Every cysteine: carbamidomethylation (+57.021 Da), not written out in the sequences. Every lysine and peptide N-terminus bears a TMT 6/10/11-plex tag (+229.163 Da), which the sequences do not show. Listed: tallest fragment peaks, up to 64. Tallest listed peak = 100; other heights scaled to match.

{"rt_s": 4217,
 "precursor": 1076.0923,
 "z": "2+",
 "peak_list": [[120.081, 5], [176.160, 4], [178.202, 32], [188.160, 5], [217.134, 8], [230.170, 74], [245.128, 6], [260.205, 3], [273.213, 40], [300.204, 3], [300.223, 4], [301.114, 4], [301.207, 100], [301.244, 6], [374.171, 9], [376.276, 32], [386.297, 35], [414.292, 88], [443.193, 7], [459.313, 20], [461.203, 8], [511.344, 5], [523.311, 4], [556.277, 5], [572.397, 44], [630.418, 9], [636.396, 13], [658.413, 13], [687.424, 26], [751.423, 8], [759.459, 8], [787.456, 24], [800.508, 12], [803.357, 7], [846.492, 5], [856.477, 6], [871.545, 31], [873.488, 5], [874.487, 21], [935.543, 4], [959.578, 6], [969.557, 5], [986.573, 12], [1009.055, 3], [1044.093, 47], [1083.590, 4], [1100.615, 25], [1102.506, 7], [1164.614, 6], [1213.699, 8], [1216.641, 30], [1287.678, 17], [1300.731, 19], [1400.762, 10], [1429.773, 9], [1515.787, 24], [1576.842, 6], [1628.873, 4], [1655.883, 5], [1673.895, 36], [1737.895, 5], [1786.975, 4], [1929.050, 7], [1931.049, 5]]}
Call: ALPFESINDAIDLM[Oxidation]K
ID confidence: 0.99
Also possible: none found
Mods: oxidation on M14
Monoisotopic mass: 2150.1699 Da
Intensity explained: 89%
Bonds covered: 13 of 14
Protein's organism: Mus musculus
Stretches of unproven order: N8-D9
Annotation:
| m/z | ion |
|---|---|
| 120.081 | imm. F |
| 217.134 | internal-PF-CO |
| 230.170 | whole tag |
| 245.128 | internal-PF |
| 273.213 | a1 |
| 301.114 | internal-NDA |
| 301.207 | b1 |
| 374.171 | internal-PFE |
| 376.276 | y1 |
| 386.297 | a2 |
| 414.292 | b2 |
| 459.313 | y2-CH4SO |
| 461.203 | internal-PFES |
| 511.344 | b3 |
| 523.311 | y2 |
| 572.397 | y3-CH4SO |
| 630.418 | a4 |
| 636.396 | y3 |
| 658.413 | b4 |
| 687.424 | y4-CH4SO |
| 751.423 | y4 |
| 759.459 | a5 |
| 787.456 | b5 |
| 800.508 | y5-CH4SO |
| 846.492 | y5-H2O |
| 856.477 | b6-H2O |
| 871.545 | y6-CH4SO |
| 874.487 | b6 |
| 935.543 | y6 |
| 969.557 | b7-H2O |
| 986.573 | y7-CH4SO |
| 1044.093 | precursor-CH4SO²⁺ |
| 1100.615 | y8-CH4SO |
| 1164.614 | y8 |
| 1213.699 | y9-CH4SO |
| 1216.641 | b9 |
| 1287.678 | b10 |
| 1300.731 | y10-CH4SO |
| 1400.762 | b11 |
| 1429.773 | y11-CH4SO |
| 1515.787 | b12 |
| 1576.842 | y12-CH4SO |
| 1628.873 | b13 |
| 1673.895 | y13-CH4SO |
| 1737.895 | y13 |
| 1786.975 | y14-CH4SO |

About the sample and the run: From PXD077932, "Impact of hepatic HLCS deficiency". Species sampled: Mus musculus. Sample details: run type: fraction series; material: liver; genotype: Hlcs floxed; time: 24 h fasted; tmt mix: eGFP-injected control and iCre-injected Hlcs liver knockout; fraction: 7. Digested with trypsin. Mass spectrometer: Orbitrap Fusion Lumos. Fragmentation method: HCD.